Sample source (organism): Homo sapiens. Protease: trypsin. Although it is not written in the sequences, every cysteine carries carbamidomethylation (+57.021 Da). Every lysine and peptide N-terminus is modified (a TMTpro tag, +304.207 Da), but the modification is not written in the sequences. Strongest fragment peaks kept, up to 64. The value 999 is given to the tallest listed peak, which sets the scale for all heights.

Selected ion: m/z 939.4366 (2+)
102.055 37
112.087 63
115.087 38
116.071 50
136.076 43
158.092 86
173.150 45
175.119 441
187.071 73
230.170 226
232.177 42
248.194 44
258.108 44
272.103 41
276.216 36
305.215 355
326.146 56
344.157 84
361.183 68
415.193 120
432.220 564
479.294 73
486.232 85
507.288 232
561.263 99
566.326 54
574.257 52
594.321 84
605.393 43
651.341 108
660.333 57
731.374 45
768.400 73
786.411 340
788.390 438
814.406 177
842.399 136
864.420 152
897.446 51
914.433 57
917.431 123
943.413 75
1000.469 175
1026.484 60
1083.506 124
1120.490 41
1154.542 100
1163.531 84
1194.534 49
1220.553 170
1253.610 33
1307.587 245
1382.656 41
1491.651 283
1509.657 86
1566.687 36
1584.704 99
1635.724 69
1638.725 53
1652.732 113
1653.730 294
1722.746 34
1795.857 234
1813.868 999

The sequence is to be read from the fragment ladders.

Precursor (2+) at m/z 939.4366: neutral mass 1876.859 Da.

y series, read from the C-terminus, beginning at water plus a proton (19.018):
y1 175.119: +156.101 = R
y(n) 361.183: +186.064 = maybe W, or A + D, or E + G; order not shown
y(n) 432.220: +71.037 = A
y(n) 561.263: +129.043 = E
y(n) 660.333: +99.070 = V
y(n) 731.374: +71.041 = A
y(n) 788.390: +57.016 = G
y(n) 917.431: +129.041 = E
Step from the final y ion to the whole peptide (MH+): 960.43 = a gap of unknown composition

Stepping through the b ions from the N-terminus, beginning from a proton (1.007):
b(n) 507.288: +506.281 = maybe A + M, or D + S, after taking off the terminal +304.21; order not shown
b(n) 594.321: +87.033 = S
b(n) 651.341: +57.020 = G
b(n) 814.406: +163.065 = Y

Given the precursor mass, the b ion at 814.406 and the y ion at 917.431 break bonds that are 147.04 apart: M(+15.99)

Putting the steps together: [506.281]SGYM(+15.99)EGAVEA[186.064]R. This is not a full sequence.

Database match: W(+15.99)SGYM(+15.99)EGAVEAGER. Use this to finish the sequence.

506.281: (+304.21)-W(+15.99), 506.281 by calculation
186.064: GE, 186.064 by calculation
Peptide mass: 1876.859 Da (calculated).

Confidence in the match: probable, 90%
Peak labels:
E immonium: 102.06
R-NH3 immonium: 112.09
Y immonium: 136.08
y1-NH3: 158.09
y1: 175.12
internal-EGA: 258.11
cleaved tag: 305.22
y3-NH3: 344.16
y3: 361.18
y4-NH3: 415.19
y4: 432.22
a1: 479.29
b1: 507.29
y5: 561.26
a2: 566.33
b2: 594.32
b3: 651.34
y6: 660.33
y7: 731.37
a4: 786.41
y8: 788.39
b4: 814.41
b5-CH4SO: 897.45
y9: 917.43
y10-CH4SO: 1000.47
b6-CH4SO: 1026.48
b7-CH4SO: 1083.51
b8-CH4SO: 1154.54
y11-CH4SO: 1163.53
y12-CH4SO: 1220.55
b9-CH4SO: 1253.61
y13-CH4SO: 1307.59
b10-CH4SO: 1382.66